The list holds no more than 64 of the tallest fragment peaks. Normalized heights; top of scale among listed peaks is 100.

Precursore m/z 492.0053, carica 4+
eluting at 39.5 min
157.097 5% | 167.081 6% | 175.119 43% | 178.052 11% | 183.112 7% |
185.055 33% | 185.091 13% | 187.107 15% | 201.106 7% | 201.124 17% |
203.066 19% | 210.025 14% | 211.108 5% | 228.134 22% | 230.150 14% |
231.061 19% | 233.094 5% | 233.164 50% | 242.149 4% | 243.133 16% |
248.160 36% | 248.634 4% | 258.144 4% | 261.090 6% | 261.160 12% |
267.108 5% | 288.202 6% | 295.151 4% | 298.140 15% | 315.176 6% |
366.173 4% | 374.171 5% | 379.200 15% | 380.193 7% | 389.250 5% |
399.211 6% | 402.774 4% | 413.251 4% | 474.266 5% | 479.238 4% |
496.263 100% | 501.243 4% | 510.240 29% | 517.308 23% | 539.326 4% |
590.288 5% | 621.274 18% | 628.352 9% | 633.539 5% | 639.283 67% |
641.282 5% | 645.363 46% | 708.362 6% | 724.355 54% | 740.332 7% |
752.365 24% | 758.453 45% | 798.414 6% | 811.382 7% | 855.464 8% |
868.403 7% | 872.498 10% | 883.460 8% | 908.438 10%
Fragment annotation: 175.12 = y1 +R | 399.21 = y3 +SH | 496.26 = y4 +P | 248.63 = y4^2 | 724.36 = y6 +PM | 811.38 = y7 +S | 908.44 = y8 +P | 261.16 = b2 +FI | 295.15 = y2-17 | 479.24 = y4-17 | 413.25 = b4-18 | 233.16 = a2 | 298.14 = EAP internal | 510.24 = PSPMP internal
Call: FILGKNPSEAPSPMPSHR
Estimated probability: 0.90
Elemental formula: C87H137N25O25S; Theoretical neutral mass: 1963.9938 Da; Precursor error: -0.9 ppm; Share of listed intensity explained: 35%; Cleavages seen: 7 of 17; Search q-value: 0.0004; Measured neutral mass: 1963.992 Da; Order not fixed by the main ion series: F1-I2, L3-A10, P13-M14, S16-H17

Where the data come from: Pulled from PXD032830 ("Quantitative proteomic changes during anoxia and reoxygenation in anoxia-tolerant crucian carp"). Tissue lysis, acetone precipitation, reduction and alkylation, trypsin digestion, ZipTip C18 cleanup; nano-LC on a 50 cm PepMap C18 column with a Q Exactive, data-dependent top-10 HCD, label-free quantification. Sample details: organism: Carassius carassius. Protein cleavage by trypsin. Acquisition instrument: Q Exactive.